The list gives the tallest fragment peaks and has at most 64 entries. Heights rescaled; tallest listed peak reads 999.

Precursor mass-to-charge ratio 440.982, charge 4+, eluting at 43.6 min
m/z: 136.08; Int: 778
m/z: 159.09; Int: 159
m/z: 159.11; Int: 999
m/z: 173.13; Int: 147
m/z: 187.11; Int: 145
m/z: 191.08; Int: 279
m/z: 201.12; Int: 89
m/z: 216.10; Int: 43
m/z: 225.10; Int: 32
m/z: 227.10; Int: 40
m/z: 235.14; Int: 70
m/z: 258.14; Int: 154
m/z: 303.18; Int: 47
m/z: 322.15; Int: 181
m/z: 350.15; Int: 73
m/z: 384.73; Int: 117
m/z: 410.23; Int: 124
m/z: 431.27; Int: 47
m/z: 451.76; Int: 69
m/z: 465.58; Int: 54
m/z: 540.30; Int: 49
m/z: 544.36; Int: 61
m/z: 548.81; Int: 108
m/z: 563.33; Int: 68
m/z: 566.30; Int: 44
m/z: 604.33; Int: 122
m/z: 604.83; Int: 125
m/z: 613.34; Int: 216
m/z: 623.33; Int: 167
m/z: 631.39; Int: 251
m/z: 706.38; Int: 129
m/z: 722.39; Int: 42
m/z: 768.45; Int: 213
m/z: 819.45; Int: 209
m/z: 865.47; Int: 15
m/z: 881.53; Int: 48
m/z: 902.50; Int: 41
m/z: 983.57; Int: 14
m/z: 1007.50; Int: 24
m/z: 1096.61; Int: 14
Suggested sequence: SVYWENTLHSLKQR
Certainty: firm
Formula: C79H121N23O23
Calculated monoisotopic mass: 1759.9006 Da
Cleavages seen: 10 of 13
Protein match: Nuclear pore complex protein Nup107 (Nup107, Q8BH74)
Organism: Mus musculus
Measured neutral mass: 1759.899 Da
Stretches of unproven order: S1-V2, N6-T7, Q13-R14
Marked peaks:
- 303.18: y2
- 431.27: y3
- 544.36: y4
- 631.39: y5
- 768.45: y6
- 384.73: y6²⁺
- 881.53: y7
- 1096.61: y9
- 548.81: y9²⁺
- 613.34: y10²⁺
- 706.38: y11²⁺
- 187.11: b2
- 540.30: y9-NH3²⁺
- 604.33: y10-H2O²⁺
- 604.83: y10-NH3²⁺
- 159.11: a2
- 216.10: int(NT)
- 225.10: int(HS)
- 322.15: int(YW-CO)
- 350.15: int(YW)
- 136.08: imm Y
- 159.09: imm W
Further peaks fit a co-eluting peptide: ISLGMPVGPNAHK/3 at m/z 440.91, with b2 201.12, y5 566.30, y6 623.33, y7 722.39, y8 819.45, y10 1007.50

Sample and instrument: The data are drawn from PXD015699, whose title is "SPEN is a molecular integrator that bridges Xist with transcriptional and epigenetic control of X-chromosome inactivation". Sample origin: Mus musculus. Experimental condition: material: nuclear extract; extract: GFP-trap immunoprecipitate. The digest was prepared with trypsin. The mass spectrometer used was Q Exactive HF-X, with HCD as the fragmentation method.